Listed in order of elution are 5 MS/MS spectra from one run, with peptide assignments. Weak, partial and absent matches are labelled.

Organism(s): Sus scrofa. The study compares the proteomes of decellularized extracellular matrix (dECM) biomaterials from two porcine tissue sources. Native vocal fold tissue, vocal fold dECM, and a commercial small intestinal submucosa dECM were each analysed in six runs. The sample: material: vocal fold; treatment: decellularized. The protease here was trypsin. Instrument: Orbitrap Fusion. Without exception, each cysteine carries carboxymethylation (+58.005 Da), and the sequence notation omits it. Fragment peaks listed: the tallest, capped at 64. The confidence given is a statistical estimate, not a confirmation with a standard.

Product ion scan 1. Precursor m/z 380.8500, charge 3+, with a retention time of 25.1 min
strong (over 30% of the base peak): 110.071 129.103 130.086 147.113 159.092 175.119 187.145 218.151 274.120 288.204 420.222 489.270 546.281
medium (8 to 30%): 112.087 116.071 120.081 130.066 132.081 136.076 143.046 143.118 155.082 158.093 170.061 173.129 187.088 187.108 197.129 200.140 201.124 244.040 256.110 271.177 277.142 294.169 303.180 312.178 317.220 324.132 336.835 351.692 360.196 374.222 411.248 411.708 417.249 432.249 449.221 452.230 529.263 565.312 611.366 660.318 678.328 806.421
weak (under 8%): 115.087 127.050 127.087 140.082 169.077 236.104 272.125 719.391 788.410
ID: DWHRPCLR
Est. probability: 90%
Next best: none
Molecular formula: C49H73N17O13S; Calculated monoisotopic mass: 1139.5294 Da; Order taken from the database: D1-W2, R4-P5
Annotation:
| m/z | ion |
|---|---|
| 175.119 | y1 |
| 288.204 | y2 |
| 449.221 | y3 |
| 351.692 | y5++ |
| 420.222 | y6++ |
| 158.093 | y1-NH3 |
| 271.177 | y2-NH3 |
| 411.708 | y6-NH3++ |
| 274.120 | a2 |
| 110.071 | imm(H) |
| 112.087 | imm(R-NH3) |
| 159.092 | imm(W) |

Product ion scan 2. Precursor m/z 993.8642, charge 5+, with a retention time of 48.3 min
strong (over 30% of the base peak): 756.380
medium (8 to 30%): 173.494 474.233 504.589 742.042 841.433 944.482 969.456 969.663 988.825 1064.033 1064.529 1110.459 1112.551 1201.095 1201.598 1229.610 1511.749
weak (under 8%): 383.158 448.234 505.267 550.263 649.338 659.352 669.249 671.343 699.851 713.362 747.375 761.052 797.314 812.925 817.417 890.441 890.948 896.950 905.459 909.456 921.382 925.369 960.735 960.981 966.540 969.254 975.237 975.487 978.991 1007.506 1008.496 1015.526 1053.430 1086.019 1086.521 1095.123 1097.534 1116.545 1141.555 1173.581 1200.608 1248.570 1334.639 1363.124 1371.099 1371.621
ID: none found

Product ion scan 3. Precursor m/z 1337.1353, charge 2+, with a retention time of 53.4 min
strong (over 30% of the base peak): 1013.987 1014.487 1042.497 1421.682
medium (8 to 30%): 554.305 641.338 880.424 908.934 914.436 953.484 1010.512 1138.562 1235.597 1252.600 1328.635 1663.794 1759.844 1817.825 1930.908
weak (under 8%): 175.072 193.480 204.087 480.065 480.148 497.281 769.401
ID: unidentified

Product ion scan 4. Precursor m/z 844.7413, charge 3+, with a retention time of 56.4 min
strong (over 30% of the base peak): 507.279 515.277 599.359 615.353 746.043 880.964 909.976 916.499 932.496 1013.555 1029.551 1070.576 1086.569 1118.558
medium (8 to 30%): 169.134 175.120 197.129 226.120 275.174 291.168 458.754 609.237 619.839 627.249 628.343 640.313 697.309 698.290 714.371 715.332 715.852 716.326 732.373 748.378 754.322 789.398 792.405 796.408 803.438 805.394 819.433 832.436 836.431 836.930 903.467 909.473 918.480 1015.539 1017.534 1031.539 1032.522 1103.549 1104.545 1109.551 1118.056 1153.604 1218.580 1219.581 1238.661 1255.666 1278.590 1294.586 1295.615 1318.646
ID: no confident match

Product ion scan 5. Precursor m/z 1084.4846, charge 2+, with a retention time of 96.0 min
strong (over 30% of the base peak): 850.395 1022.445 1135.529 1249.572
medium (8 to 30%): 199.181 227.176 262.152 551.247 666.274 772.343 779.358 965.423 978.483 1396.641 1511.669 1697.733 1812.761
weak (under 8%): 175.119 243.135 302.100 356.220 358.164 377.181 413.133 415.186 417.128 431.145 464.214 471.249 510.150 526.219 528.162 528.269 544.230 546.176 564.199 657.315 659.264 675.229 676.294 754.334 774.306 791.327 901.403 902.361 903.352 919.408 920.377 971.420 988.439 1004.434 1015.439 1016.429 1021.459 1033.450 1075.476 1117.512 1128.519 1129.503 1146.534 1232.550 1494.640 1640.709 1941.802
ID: unknown